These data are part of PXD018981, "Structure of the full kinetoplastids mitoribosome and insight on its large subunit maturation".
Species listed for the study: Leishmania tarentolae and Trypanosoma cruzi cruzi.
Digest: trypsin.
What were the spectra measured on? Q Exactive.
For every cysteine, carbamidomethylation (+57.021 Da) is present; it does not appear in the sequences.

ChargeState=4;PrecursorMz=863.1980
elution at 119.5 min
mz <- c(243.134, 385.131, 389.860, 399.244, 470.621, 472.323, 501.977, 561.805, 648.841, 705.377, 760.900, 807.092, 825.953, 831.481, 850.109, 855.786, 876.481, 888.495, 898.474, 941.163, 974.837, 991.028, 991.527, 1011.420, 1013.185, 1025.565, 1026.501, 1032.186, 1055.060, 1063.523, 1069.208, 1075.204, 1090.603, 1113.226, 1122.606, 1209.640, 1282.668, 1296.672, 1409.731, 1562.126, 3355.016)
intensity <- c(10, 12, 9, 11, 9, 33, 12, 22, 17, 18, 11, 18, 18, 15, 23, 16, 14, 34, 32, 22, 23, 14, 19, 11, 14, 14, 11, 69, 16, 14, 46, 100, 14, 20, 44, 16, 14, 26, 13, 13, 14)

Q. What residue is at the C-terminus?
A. Residue: arginine (R).

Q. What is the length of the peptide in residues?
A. Residue count: 31.

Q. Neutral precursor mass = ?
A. 3448.763 Da, the result of (m/z minus 1.00728) times 4.

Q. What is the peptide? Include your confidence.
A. LLEGDTQEQQQAKTQTIQLSSPHGPFDLAIR
Reliability: 99%

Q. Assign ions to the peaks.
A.
243.134: LE internal
472.323: y4
561.805: y10++
648.841: y12++
705.377: y13++
760.900: y14-NH3++
825.953: y15++
831.481: y7
876.481: y16++
888.495: y8
898.474: y24+++
941.163: y25+++
974.837: y26+++
991.028: y18++
991.527: y18++ isotope
1013.185: y27+++
1025.565: y9
1032.186: y28+++
1055.060: y19++
1075.204: y29+++
1090.603: y20++
1122.606: y10
1209.640: y11
1282.668: y23++
1296.672: y12
1409.731: y13

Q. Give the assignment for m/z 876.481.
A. For m/z 876.481, the assignment is y16++: the last 16 residues (TIQLSSPHGPFDLAIR), charge 2+.

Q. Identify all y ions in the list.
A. y4, y7, y8, y9, y10, y11, y12, y13, y15, y16, y18, y19, y20, y23, y24, y25, y26, y27, y28 and y29.

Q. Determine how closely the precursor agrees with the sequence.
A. Theoretical m/z = 863.1969, thus error = +1.2 ppm.

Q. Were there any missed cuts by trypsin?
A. 1 in total, after K13.